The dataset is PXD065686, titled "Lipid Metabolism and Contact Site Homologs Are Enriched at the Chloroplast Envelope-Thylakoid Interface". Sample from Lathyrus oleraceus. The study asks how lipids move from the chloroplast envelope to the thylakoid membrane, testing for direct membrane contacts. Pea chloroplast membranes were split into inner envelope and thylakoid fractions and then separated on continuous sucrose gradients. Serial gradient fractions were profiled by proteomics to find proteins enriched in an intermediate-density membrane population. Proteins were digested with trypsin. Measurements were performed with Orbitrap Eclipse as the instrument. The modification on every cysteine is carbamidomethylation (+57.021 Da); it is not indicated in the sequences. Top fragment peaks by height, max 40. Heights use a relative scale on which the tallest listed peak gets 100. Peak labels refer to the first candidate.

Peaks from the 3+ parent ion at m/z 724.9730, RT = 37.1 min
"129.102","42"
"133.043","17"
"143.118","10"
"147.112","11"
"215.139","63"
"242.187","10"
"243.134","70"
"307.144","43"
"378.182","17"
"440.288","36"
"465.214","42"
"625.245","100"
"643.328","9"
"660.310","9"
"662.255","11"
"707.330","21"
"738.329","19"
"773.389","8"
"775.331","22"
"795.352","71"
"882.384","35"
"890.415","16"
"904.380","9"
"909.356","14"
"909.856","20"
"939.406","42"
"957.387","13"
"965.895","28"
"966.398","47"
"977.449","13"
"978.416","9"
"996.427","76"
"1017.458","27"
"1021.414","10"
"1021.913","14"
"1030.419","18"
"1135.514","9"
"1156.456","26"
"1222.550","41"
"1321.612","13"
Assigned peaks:
m/z 147.112: y1 +K
m/z 307.144: y2 +C
m/z 378.182: y3 +A
m/z 465.214: y4 +S
m/z 625.245: y5 +C
m/z 738.329: y6 +I
m/z 795.352: y7 +G
m/z 882.384: y8 +S
m/z 939.406: y9 +G
m/z 996.427: y10 +G
m/z 1156.456: y11 +C
m/z 909.356: y16++
m/z 965.895: y17++ +L
m/z 1030.419: y18++ +E
m/z 243.134: b2 +IE
m/z 773.389: b6
m/z 1017.458: b8 +ED
m/z 129.102: y1-H2O
m/z 978.416: y10-H2O
m/z 957.387: y17-NH3++
m/z 1021.414: y18-H2O++
m/z 215.139: a2
m/z 242.187: internal-LK
m/z 133.043: imm. C(cam)
m/z 909.856: y16++ isotope
m/z 966.398: y17++ isotope
m/z 1021.913: y18-H2O++ isotope
Proposed sequence: IELKECEDCGGSGICSACK (0.99)
Mods: only the fixed ones; Theoretical neutral mass: 2171.8956 Da; Error: +0.7 ppm; Share of listed intensity explained: 80%; Cleavages seen: 15 of 18; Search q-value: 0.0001; Source protein: DUF7895 domain-containing protein (KIW84_074641, A0A9D4VS05); Residues: 71-89; Organism: Pisum sativum; Observed mass: 2171.897 Da; Order taken from the database: K4-C6, E7-D8